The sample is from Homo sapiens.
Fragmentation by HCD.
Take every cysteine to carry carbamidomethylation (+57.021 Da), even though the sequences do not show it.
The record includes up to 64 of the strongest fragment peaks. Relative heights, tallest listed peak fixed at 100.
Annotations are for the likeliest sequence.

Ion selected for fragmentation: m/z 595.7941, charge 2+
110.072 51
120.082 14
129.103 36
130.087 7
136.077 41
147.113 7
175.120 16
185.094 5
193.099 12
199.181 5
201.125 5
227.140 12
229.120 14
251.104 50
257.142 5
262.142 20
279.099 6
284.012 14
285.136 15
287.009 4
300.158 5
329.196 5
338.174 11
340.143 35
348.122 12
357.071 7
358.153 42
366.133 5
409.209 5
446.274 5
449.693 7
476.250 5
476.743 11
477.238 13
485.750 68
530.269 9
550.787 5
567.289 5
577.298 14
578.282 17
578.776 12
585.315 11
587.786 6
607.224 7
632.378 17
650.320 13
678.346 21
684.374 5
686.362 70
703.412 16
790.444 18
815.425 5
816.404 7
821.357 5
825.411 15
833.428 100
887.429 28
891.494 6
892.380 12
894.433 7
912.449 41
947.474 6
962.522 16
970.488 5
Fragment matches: 110.072 is Imm-H, 120.082 is Imm-F, 136.077 is Imm-Y, 175.120 is y1, 193.099 is a2, 257.142 is internal-HF-28, 285.136 is internal-HF, 329.196 is y3, 340.143 is b3-18, 358.153 is b3, 476.743 is y8-18(2+), 477.238 is y8-17(2+), 485.750 is y8(2+), 567.289 is y9(2+), 585.315 is y5, 686.362 is y6, 815.425 is y7-18, 816.404 is y7-17, 833.428 is y7, 970.488 is y8
Interpretation: GYHFTQQGPR, 99%
Mods: none | Monoisotopic mass: 1189.5629 Da | Precursor error: +9.1 ppm | Intensity explained: 50% | Neutral mass: 1189.574 Da | Order not shown by the fragments: G8-P9